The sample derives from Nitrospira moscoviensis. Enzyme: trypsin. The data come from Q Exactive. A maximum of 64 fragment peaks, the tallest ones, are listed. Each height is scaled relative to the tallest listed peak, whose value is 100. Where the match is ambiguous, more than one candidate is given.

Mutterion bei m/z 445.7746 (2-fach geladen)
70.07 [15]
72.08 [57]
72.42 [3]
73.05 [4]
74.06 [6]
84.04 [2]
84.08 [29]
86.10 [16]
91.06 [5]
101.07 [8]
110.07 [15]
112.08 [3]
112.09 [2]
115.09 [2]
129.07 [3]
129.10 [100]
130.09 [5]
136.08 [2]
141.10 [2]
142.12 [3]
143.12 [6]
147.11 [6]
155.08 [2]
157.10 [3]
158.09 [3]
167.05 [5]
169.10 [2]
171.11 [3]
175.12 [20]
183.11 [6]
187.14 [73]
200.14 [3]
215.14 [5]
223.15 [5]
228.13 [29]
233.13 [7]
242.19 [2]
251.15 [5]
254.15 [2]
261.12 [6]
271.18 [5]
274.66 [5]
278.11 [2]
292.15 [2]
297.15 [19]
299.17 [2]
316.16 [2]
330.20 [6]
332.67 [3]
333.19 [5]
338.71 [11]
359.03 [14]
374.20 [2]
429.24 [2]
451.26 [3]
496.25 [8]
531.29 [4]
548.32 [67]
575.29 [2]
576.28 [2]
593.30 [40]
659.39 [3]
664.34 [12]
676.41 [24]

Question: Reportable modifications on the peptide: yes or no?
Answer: Nope.

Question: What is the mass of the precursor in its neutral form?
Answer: Result 889.535 Da; calc: (m/z − 1.00728) × 2.

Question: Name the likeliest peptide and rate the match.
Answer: {"TIKPYLR": 0.90}

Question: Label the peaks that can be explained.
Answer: y1+ 175.12; y3+ 451.26; y4+ 548.32; y4++ 274.66; y5+ 676.41; y5++ 338.71; b2+ 215.14; y1-NH3+ 158.09; y2-NH3+ 271.18; y4-NH3+ 531.29; y5-NH3+ 659.39; y5-NH3++ 330.20; a1+ 74.06; a2+ 187.14; int(PYL) 374.20; imm P 70.07; imm K-NH3 84.08; imm L/I 86.10; imm R-NH3 112.09; imm Y 136.08

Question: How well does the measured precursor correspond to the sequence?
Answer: Calculation gives m/z 445.7765, hence an error of -4.4 ppm.

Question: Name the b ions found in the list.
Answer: b2.